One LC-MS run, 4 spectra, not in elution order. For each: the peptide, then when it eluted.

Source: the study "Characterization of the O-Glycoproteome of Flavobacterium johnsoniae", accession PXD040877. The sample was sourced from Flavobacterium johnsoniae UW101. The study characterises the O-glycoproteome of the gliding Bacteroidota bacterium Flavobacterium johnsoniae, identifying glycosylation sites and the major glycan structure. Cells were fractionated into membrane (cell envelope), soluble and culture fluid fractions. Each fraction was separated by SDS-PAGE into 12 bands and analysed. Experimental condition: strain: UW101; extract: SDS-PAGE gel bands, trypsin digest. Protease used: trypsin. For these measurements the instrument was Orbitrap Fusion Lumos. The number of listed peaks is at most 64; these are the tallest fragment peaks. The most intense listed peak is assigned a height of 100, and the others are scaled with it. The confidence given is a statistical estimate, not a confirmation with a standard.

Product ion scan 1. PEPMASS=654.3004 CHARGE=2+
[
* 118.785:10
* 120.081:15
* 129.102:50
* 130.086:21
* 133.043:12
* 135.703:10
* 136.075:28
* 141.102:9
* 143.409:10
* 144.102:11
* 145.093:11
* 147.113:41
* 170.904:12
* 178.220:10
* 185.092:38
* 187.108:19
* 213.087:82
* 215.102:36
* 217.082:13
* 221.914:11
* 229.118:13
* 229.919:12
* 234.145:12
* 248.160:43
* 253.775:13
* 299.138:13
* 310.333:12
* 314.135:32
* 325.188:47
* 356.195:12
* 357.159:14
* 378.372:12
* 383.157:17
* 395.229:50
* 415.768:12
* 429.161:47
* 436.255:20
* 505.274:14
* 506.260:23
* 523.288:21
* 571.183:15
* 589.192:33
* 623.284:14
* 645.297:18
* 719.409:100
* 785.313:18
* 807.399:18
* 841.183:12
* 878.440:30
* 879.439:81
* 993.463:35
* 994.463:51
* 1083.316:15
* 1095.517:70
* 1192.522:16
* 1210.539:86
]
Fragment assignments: 120.081 imm F, 129.102 y1-H2O, 130.086 y1-NH3, 133.043 imm C(cam), 147.113 y1, 185.092 a2, 213.087 b2, 217.082 int. DT, 248.160 y2, 314.135 b3, 325.188 int. PVQ, 357.159 int. C[Carbamidomethyl]PV, 395.229 y3, 429.161 b4, 505.274 y4-H2O, 506.260 y4-NH3, 523.288 y4, 571.183 b5-H2O, 589.192 b5, 645.297 p-H2O++, 719.409 y6, 785.313 b7, 879.439 y7, 994.463 y8, 1095.517 y9, 1192.522 y10-H2O, 1210.539 y10
Ranking:
- PDTDC[Carbamidomethyl]PVQFTK - 99%
Eluted at 26.5 min

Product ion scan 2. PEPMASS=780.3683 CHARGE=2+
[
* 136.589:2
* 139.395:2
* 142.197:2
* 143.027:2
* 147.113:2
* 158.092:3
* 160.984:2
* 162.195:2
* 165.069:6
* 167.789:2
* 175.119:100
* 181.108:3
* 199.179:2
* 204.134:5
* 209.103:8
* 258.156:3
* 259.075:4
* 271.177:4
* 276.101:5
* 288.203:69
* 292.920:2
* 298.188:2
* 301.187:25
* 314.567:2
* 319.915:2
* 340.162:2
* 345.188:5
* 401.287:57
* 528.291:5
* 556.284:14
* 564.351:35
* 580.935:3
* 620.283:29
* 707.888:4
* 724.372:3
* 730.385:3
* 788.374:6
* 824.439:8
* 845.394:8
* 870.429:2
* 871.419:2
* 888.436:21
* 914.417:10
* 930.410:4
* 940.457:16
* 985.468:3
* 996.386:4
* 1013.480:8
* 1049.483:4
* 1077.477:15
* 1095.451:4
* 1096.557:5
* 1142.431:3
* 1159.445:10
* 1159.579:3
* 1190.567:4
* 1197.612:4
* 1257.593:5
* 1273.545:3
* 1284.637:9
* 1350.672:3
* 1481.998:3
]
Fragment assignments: 158.092 y1-NH3, 175.119 y1, 258.156 int. TR, 259.075 b2-NH3, 271.177 y2-NH3, 276.101 b2, 288.203 y2, 345.188 int. STR, 401.287 y3, 556.284 b5-CH4SO, 564.351 y4, 620.283 b5, 724.372 b7-CH4SO, 788.374 b7, 845.394 b8, 940.457 y8, 996.386 b9, 1095.451 b10-CH4SO, 1096.557 y9, 1142.431 b10-NH3, 1159.445 b10, 1197.612 y10, 1284.637 y11
Ranking:
- M[Oxidation]QSTRPAGC[Trioxidation]YLIR - 90%
Eluted at 27.6 min

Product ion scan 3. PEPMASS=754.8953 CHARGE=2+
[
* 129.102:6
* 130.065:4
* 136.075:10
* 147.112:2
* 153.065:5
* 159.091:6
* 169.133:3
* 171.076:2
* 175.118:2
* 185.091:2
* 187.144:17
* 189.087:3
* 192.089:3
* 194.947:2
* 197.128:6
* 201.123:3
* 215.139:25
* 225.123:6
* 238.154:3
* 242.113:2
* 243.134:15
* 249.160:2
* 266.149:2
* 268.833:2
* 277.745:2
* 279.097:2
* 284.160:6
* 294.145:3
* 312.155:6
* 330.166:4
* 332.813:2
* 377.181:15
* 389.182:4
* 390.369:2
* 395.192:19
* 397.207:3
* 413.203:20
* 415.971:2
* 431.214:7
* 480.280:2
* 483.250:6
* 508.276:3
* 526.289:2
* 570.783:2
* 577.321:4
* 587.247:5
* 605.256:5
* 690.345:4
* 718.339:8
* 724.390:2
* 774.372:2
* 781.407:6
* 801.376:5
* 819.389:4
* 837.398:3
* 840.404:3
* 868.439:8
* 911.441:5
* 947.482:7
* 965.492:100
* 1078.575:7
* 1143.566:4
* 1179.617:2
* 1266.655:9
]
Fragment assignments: 129.102 y1-H2O, 147.112 y1, 171.076 int. ST-H2O, 185.091 int. PS, 189.087 int. ST, 201.123 int. IS, 215.139 a2, 225.123 b2-H2O, 242.113 int. PSG, 243.134 b2, 312.155 b3-H2O, 330.166 b3, 389.182 int. PSGF, 413.203 b4-H2O, 431.214 b4, 483.250 y9++, 526.289 b5-H2O, 577.321 y5, 605.256 int. PSGFSE, 724.390 y6, 781.407 y7, 868.439 y8, 947.482 y9-H2O, 965.492 y9, 1078.575 y10, 1179.617 y11, 1266.655 y12
Ranking:
- EISTIPSGFSELTK - 99%
Eluted at 37.9 min

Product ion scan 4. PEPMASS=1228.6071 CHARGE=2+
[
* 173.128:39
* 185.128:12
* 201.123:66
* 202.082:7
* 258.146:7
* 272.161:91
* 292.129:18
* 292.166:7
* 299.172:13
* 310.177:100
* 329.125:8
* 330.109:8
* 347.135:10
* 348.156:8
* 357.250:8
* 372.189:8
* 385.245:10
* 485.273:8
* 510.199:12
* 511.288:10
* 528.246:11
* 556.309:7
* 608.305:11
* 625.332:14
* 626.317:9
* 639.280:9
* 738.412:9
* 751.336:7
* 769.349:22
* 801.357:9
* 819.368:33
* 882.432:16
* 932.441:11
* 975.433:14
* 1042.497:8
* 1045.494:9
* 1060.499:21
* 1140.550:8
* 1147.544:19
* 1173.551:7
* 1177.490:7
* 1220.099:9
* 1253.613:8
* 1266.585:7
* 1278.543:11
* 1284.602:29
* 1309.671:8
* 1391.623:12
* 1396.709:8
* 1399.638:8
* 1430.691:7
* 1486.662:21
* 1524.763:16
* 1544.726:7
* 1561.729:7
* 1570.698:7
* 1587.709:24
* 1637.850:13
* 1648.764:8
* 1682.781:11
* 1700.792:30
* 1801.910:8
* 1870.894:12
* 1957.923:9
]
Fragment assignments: 173.128 a2, 185.128 int. AL, 201.123 b2, 202.082 int. NS, 258.146 int. SGI, 272.161 b3, 292.129 int. YQ, 292.166 y2-H2O, 299.172 int. ALN, 310.177 y2, 347.135 int. QW[Dioxidation], 357.250 a4, 372.189 int. LNSG, 385.245 b4, 510.199 int. YQW[Dioxidation], 528.246 y3, 625.332 b7-H2O, 626.317 b7-NH3, 639.280 y4-NH3, 738.412 b8-H2O, 819.368 y5, 1147.544 y9, 1220.099 p-NH3++, 1266.585 y10-H2O, 1284.602 y10, 1309.671 b13, 1396.709 b14, 1399.638 y11, 1486.662 y12, 1524.763 b16, 1587.709 y13, 1637.850 b17, 1682.781 y14-H2O, 1700.792 y14, 1870.894 y16, 1957.923 y17
Ranking:
- TVALNSGILTSDHSGAIYQW[Dioxidation]YK - 90%
Eluted at 36.4 min